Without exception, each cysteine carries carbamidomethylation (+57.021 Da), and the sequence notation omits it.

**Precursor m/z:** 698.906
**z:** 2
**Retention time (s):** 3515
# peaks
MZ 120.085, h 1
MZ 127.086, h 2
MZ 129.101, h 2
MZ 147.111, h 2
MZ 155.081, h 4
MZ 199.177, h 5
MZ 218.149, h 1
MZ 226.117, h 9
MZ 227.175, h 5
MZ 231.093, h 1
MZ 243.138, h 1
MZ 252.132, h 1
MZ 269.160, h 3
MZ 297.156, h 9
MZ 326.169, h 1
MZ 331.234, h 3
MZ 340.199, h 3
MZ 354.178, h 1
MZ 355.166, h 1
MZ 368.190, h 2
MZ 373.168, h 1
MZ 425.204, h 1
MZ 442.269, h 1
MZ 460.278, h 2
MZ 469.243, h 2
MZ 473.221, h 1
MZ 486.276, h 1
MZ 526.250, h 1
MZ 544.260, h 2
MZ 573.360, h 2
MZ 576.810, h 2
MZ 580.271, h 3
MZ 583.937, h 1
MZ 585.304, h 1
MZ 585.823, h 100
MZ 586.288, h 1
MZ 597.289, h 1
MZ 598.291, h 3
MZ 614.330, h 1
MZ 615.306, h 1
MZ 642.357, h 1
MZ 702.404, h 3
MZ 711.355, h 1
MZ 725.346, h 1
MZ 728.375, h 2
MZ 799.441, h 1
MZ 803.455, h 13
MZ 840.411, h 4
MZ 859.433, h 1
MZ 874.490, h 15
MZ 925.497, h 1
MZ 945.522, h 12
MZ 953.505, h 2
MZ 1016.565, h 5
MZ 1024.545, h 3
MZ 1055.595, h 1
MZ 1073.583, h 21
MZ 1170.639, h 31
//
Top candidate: IIPGAAATEIELAK
Conf.: 99%
Modifications: none
Molecular formula: C63H109N15O20
Theoretical neutral mass: 1395.7973 Da
Neutral mass: 1395.797 Da
Annotated peaks:
585.823 → y(12)++
1170.639 → y(12)
1073.583 → y(11)
874.490 → y(8)
803.455 → y(7)
945.522 → y(9)
297.156 → PGAA internal
226.117 → PGA internal
1016.565 → y(10)
199.177 → a(2)
227.175 → b(2)
155.081 → PG internal
702.404 → y(6)
331.234 → y(3)
368.190 → PGAAA internal
460.278 → y(4)
576.810 → y(12)-H2O++
573.360 → y(5)
147.111 → y(1)
127.086 → PG-CO internal
129.101 → y(1)-H2O
469.243 → PGAAAT internal
642.357 → y(13)++
218.149 → y(2)
442.269 → y(4)-H2O
473.221 → TEIE internal

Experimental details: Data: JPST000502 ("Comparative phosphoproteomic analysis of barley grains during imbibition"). The digest was prepared with trypsin. MS/MS acquired on TripleTOF 5600.